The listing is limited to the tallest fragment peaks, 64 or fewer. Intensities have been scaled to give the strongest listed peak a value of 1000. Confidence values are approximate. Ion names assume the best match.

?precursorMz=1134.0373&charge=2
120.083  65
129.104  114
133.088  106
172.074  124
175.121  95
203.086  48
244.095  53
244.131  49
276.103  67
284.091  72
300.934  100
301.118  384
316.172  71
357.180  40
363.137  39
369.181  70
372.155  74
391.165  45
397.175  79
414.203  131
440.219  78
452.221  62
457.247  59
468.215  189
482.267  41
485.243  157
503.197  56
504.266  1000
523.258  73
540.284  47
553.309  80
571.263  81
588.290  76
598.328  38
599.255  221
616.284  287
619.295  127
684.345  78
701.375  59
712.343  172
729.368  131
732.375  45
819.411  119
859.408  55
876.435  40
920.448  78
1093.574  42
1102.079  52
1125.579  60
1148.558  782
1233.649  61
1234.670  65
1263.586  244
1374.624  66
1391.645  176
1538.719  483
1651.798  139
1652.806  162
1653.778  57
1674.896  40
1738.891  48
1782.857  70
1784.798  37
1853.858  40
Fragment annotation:
y4	504.266
y10	1148.558
y13	1538.719
b3	301.118
b6	616.284
y11	1263.586
b6-NH3	599.255
b5-NH3	468.215
y12	1391.645
b7-NH3	712.343
y14 iso1	1652.806
b5	485.243
y14	1651.798
b7	729.368
b4	414.203
y5	619.295
b2	172.074
y7	819.411
y1	175.121
b4-NH3	397.175
a6	588.290
b3-NH3	284.091
int IAM	316.172
y15	1782.857
y12-NH3	1374.624
Imm-F	120.083
a5	457.247
a7	701.375
b8-NH3	859.408
int NE	244.095
int AM	203.086
y6	732.375
int FQD	391.165
b8	876.435
int NEI	357.180
Hits:
- GNEIAMIFQDPMTSLDPTMR (90%)
Formula: C96H155N25O32S3
Theoretical neutral mass: 2266.0432 Da
Matched intensity: 77%
Bond coverage: 14 of 19

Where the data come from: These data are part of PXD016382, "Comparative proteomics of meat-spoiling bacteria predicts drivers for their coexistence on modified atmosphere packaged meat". Conditions of this sample: material: bacterial cells; medium: meat simulation medium; time: exponential growth phase. For digestion, trypsin was used. Fragmentation was carried out by HCD, with Q Exactive HF-X as the instrument.